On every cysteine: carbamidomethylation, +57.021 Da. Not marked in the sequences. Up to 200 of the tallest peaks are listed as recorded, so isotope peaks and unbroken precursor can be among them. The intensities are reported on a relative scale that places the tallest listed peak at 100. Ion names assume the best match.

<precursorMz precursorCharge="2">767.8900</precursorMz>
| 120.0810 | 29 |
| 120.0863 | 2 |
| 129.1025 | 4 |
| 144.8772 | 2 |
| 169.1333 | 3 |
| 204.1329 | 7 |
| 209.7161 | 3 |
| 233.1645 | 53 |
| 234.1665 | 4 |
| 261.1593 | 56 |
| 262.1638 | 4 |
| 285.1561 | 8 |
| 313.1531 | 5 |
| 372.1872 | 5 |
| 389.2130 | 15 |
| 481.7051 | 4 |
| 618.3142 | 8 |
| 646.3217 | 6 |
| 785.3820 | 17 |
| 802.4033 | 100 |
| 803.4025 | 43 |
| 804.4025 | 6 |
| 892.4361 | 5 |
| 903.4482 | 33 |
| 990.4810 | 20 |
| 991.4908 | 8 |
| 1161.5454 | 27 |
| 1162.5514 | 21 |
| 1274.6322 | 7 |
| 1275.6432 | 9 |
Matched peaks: 120.08 imm(F), 129.10 y1-H2O+, 204.13 y2+, 233.16 a2+, 234.17 a2+ isotope, 261.16 b2+, 262.16 b2+ isotope, 285.16 int(LGN), 372.19 y4-NH3+, 389.21 y4+, 618.31 y6+, 785.38 y8-NH3+, 802.40 y8+, 803.40 y8+ isotope, 804.40 y8+ 2nd isotope, 903.45 y9+, 990.48 y10+, 991.49 y10+ isotope, 1161.55 y12+, 1162.55 y12+ isotope, 1274.63 y13+, 1275.64 y13+ isotope
Proposed peptide: IFLGNSTPSTQGQGK
Estimated probability: 90%
PTMs: none; Molecular formula: C66H107N19O23; Intensity explained: 94%; Neutral mass: 1533.765 Da; Residues the ladder does not order: I1-F2, G4-N5, P8-S9, T10-Q11, G12-Q13, G14-K15

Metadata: The material is from Homo sapiens. Peptides were fragmented with HCD.